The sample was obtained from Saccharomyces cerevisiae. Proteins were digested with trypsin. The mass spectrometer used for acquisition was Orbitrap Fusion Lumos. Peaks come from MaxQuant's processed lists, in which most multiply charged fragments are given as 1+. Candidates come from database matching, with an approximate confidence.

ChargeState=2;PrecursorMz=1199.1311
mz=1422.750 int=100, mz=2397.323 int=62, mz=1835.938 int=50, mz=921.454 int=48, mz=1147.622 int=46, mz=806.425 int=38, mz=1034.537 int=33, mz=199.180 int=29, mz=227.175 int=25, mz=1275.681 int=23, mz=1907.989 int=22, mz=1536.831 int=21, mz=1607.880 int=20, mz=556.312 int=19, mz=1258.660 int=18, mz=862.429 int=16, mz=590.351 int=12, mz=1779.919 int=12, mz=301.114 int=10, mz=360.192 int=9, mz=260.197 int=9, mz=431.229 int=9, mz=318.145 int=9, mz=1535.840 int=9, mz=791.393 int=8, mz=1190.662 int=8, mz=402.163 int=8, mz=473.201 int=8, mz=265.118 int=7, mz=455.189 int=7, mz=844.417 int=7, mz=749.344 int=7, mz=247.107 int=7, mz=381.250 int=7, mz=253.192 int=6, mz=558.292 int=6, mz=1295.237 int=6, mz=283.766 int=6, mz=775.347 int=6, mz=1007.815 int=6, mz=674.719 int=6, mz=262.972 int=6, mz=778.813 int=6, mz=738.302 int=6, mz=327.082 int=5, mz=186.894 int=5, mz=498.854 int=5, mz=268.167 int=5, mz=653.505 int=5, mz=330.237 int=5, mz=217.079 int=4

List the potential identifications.
IIYTAGGDAIFQLIDSESGSVLK, probability 99%

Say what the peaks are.
a2 (199.180), b2 (227.175), YT-H2O internal (247.107), y2 (260.197), YT internal (265.118), AGGD internal (301.114), y6 (590.351), b8 (791.393), y8 (806.425), b9-H2O (844.417), b9 (862.429), y9 (921.454), y10 (1034.537), y11 (1147.622), y12-NH3 (1258.660), y12 (1275.681), y13 (1422.750), y14 (1535.840), y18 (1835.938)

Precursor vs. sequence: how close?
Theory gives m/z 1199.1310; the error is then +0.1 ppm.

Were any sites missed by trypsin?
No missed sites.

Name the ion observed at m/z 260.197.
The peak at m/z 260.197 is y2: the last 2 residues (LK), charge 1+.